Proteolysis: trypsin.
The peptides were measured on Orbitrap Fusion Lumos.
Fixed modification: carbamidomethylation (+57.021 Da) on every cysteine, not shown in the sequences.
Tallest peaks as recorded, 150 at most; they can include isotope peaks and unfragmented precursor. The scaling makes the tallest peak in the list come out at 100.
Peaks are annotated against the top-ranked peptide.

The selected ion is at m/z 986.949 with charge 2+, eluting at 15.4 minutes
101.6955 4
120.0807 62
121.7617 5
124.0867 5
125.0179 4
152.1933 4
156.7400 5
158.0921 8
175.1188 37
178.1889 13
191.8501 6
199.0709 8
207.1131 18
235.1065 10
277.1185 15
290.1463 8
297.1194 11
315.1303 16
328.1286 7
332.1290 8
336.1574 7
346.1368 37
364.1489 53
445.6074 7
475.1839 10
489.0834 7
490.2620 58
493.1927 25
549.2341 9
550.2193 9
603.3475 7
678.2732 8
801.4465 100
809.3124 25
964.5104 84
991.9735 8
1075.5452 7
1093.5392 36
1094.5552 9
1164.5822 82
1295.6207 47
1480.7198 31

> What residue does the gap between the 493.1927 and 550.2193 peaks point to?
The gap amounts to 57.0266; the matching residue is glycine (G) at residue mass 57.0215.

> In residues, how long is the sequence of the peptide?
17 residues long.

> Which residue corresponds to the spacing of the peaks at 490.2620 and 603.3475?
The match is leucine or isoleucine (L/I): gap 113.0855, residue mass 113.0841.

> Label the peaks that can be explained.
[(175.1188, "y1"), (290.1463, "y2"), (490.2620, "y4"), (603.3475, "y5"), (801.4465, "y7"), (964.5104, "y8"), (1164.5822, "y10"), (1295.6207, "y11"), (1480.7198, "y13"), (364.1489, "b3"), (493.1927, "b4"), (550.2193, "b5"), (678.2732, "b6"), (809.3124, "b7"), (158.0921, "y1-NH3"), (1075.5452, "y9-H2O"), (199.0709, "b2-H2O"), (346.1368, "b3-H2O"), (475.1839, "b4-H2O"), (336.1574, "a3"), (207.1131, "int SF-CO"), (235.1065, "int SF"), (277.1185, "int FE"), (297.1194, "int EGQ-H2O"), (315.1303, "int EGQ"), (332.1290, "int MAE"), (120.0807, "imm. F")]

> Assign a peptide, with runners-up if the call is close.
(+42.01)-SSFEGQMAEYPTISIDR
Confidence: 0.99

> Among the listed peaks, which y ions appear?
y1, y2, y4, y5, y7, y8, y10, y11 and y13.

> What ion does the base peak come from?
What appears at m/z 801.4465 is y7, namely the last 7 residues (PTISIDR), charge 1+.

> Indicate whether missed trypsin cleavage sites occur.
Zero.